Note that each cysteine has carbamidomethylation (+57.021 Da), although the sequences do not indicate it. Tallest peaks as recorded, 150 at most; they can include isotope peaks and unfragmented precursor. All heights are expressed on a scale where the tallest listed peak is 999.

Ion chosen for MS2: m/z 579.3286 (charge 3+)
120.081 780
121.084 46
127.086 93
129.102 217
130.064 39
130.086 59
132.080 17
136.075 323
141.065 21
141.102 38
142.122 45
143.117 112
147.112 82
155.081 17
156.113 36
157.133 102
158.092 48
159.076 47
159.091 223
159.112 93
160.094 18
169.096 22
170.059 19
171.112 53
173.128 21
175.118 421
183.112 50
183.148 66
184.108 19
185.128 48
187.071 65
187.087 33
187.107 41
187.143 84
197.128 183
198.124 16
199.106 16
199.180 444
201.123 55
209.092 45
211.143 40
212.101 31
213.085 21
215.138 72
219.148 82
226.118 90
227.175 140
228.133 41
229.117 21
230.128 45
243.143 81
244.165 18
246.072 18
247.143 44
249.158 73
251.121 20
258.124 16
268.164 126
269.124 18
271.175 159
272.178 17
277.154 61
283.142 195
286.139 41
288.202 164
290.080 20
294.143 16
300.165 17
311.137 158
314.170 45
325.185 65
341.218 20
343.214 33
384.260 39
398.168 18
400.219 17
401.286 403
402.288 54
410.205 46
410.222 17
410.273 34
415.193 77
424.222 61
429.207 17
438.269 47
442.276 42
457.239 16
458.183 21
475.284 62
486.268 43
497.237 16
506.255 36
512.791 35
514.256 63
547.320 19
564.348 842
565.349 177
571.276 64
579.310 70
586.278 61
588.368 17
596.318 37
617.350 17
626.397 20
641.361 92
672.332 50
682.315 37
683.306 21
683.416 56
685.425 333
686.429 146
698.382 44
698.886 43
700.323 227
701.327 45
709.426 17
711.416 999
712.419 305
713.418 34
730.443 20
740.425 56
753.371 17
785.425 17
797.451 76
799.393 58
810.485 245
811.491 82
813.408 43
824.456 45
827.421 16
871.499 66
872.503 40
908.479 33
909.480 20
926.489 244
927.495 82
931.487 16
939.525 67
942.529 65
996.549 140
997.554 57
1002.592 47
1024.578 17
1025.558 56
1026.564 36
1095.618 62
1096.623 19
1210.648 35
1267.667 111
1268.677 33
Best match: IINKGDVGEVFYIIR
How sure: near certain, 99%
Modifications: none | Calculated monoisotopic mass: 1734.9669 Da | Explained intensity: 63% | Backbone bonds with an ion: 13 of 14 | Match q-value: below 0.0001 | Source protein: cGMP-dependent protein kinase (PHATRDRAFT_3120, B7FQ87) | Organism: Phaeodactylum tricornutum | Observed mass: 1734.964 Da
Explained peaks:
mz,ion
711.416,y5
564.348,y4
120.081,imm F
199.180,a2
175.118,y1
401.286,y3
136.075,imm Y
712.419,y5 isotope
810.485,y6
926.489,b9
283.142,int FY-CO
565.349,y4 isotope
288.202,y2
271.175,y2-NH3
311.137,int FY
227.175,b2
996.549,y8
1267.667,y11
641.361,b6
811.491,y6 isotope
927.495,b9 isotope
219.148,int VF-CO
243.143,int NK
415.193,int NKGD
797.451,b8
249.158,int YI-CO
939.525,y7
187.071,int GE
1095.618,y9
277.154,int YI
424.222,int FYI
997.554,y8 isotope
1025.558,b10
740.425,b7
201.123,int EV-CO
402.288,y3 isotope
158.092,y1-NH3
159.076,int GE-CO
121.084,imm F isotope
410.205,int VFY
247.143,int VF
698.382,y12++
698.886,y12++ isotope
228.133,int IN
286.139,int VGE
384.260,y3-NH3
1026.564,b10 isotope
1210.648,y10
713.418,y5 2nd isotope
1268.677,y11 isotope
908.479,b9-H2O
229.117,int EV
341.218,b3
909.480,b9-H2O isotope
547.320,y4-NH3
1096.623,y9 isotope
300.165,int NKG
400.219,int KGDV
272.178,y2-NH3 isotope

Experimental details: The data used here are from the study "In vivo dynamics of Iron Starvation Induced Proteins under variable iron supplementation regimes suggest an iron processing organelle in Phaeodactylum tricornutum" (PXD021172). This sample is of Phaeodactylum tricornutum origin. Experimental condition: material: cells. The enzyme used for digestion was trypsin. Instrument | Q Exactive Plus.